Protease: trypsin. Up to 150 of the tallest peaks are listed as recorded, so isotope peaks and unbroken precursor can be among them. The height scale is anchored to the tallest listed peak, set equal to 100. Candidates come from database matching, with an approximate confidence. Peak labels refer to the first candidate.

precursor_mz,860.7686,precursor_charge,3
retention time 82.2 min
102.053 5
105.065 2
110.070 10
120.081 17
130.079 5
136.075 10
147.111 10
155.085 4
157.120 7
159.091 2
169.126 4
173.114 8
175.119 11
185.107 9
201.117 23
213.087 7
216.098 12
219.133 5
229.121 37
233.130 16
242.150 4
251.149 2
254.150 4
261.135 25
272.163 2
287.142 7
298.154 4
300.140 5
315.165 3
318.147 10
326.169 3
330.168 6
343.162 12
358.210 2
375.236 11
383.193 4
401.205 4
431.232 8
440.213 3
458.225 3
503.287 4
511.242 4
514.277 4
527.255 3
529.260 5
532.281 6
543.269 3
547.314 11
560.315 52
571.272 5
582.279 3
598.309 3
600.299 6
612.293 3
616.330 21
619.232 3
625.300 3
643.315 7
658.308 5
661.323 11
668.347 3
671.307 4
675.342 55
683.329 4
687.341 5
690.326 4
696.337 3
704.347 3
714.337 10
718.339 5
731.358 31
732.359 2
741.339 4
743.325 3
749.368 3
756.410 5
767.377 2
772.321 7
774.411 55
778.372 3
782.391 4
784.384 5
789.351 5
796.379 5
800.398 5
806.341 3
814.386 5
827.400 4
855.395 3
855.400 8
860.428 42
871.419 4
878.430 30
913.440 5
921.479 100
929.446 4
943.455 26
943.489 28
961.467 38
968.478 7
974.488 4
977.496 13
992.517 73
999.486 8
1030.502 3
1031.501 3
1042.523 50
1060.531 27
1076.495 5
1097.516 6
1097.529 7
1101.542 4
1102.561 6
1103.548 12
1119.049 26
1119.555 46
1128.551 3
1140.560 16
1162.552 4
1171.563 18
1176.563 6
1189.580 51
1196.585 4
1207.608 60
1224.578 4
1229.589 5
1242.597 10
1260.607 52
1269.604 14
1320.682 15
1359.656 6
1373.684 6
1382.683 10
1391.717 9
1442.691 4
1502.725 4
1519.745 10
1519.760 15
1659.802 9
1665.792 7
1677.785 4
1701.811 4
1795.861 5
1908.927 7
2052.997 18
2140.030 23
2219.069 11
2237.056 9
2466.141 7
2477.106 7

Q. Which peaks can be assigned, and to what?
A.
120.08	Imm-F
175.12	y1
216.10	internal-SQ
233.13	a2
254.15	b3-CH4SO
272.16	internal-GLT
300.14	b3-H2O
318.15	b3
330.17	internal-TVE
358.21	y3-NH3
375.24	y3
401.21	internal-GLTE
431.23	b4
458.23	internal-QTVE
532.28	b5
560.32	y5
643.32	b6-H2O
658.31	y6-NH3
661.32	b6
675.34	y6
774.41	y7
921.48	y8
943.46	b9-H2O
961.47	b9
992.52	y9
1042.52	b10-H2O
1060.53	b10
1102.56	y10-H2O
1103.55	y10-NH3
1171.56	b11-H2O
1189.58	b11
1207.61	y11
1242.60	b12-H2O
1260.61	b12
1320.68	y12
1373.68	b13
1391.72	y13

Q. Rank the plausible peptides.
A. M(ox)LGLTEAQTVEALSQAFVDGQSLR (prob. 99%)
Probable second peptide in the scan: LDNPSGSLEFHLEYVFNGSPDIK (3+, m/z 860.08): y1 147.11, b2 229.12, b3 343.16, b4 440.21, y6 616.33, b8 784.38, b15 1701.81